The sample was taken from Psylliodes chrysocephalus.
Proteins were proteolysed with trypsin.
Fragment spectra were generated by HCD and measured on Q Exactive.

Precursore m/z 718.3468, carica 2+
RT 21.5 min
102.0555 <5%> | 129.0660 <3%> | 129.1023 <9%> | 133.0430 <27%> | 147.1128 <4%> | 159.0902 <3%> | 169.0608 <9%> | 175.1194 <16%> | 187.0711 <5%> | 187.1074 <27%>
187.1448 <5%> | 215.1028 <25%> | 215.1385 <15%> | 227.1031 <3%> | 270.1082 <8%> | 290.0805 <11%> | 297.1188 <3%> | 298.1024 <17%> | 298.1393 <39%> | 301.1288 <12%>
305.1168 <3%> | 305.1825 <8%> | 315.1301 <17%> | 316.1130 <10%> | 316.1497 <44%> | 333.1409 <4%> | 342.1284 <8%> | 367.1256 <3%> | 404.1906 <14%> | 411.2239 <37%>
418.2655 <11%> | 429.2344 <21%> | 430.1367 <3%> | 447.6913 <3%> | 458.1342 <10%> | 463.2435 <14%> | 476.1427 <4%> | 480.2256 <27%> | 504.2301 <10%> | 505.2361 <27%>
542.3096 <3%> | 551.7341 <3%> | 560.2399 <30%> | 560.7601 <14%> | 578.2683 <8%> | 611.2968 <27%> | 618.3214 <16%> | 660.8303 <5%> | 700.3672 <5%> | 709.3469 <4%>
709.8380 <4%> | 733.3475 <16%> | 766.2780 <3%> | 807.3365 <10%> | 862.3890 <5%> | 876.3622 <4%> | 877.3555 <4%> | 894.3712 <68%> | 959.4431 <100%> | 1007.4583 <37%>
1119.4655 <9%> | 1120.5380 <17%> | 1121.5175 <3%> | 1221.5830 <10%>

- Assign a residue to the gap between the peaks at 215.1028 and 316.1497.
  The gap comes to 101.0469. The residue that fits is threonine (T), residue mass 101.0477.

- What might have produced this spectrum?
  DVTLISNDDC(cam)RK (0.99)

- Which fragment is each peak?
  y(7) (894.37) | b(3) (316.15) | b(3)-H2O (298.14) | y(8) (1007.46) | b(4)-H2O (411.22) | immonium C(cam) (133.04) | y(10)^2 (611.30) | a(2) (187.11) | b(2) (215.10) | b(4) (429.23) | y(9) (1120.54) | internal TL (215.14) | y(3) (463.24) | y(8)^2 (504.23) | y(10) (1221.58) | y(6) (807.34) | y(1)-H2O (129.10) | y(4) (578.27) | internal TL-CO (187.14) | y(11)^2 (660.83) | y(1) (147.11) | parent-NH3^2 (709.84) | parent-H2O^2 (709.35) | y(7)-NH3 (877.36) | y(7)-H2O (876.36) | y(7)^2 (447.69) | b(5) (542.31)

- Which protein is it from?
  Peptidase S1 domain-containing protein (PSYICH_LOCUS6368, A0A9P0CR72), residues 172 to 183 (not unique: other genes encoding it, 1).

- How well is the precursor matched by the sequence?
  The calculated m/z equals 718.3459; accordingly, the error equals +1.2 ppm.

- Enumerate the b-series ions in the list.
  b2, b3, b4 and b5.